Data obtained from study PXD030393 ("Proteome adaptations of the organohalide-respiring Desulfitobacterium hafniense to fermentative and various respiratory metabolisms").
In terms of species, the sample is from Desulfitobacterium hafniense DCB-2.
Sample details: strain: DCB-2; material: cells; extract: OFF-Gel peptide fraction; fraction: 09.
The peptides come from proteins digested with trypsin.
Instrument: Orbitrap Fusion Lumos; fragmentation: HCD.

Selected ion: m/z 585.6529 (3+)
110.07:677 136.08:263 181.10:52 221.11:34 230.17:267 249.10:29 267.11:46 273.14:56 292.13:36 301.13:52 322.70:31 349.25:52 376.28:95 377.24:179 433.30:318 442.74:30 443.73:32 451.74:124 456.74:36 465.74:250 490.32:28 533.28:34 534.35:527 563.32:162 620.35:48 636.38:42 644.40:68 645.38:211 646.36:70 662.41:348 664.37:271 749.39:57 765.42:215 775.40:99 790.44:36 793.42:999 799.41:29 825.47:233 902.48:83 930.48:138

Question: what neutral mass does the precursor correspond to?
1753.937 Da, where the mass equals 3 times (m/z − 1.00728).

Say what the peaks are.
376.28 y(1), 433.30 y(2), 534.35 y(3), 662.41 y(4), 825.47 y(5), 377.24 b(1), 563.32 b(2), 664.37 b(3), 793.42 b(4), 930.48 b(5), 465.74 b(5)(2+), 644.40 y(4)-18, 645.38 y(4)-17, 322.70 y(4)-18(2+), 646.36 b(3)-18, 775.40 b(4)-18, 456.74 b(5)-18(2+), 349.25 a(1), 636.38 a(3), 765.42 a(4), 902.48 a(5), 249.10 internal EH-18, 267.11 internal EH, 273.14 internal HY-28, 292.13 internal YQ, 301.13 internal HY, 110.07 H immonium, 136.08 Y immonium, 230.17 tag ion

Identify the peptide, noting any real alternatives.
1. [+229.1629]-FWTEHYQTGK[+229.1629], 99%

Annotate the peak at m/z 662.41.
m/z 662.41 is identified as y(4), representing the last 4 residues (QTGK), charge 1+.

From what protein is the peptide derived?
Transcriptional regulator, AraC family (Dhaf_0011, B8FXX5), residues 159 to 168.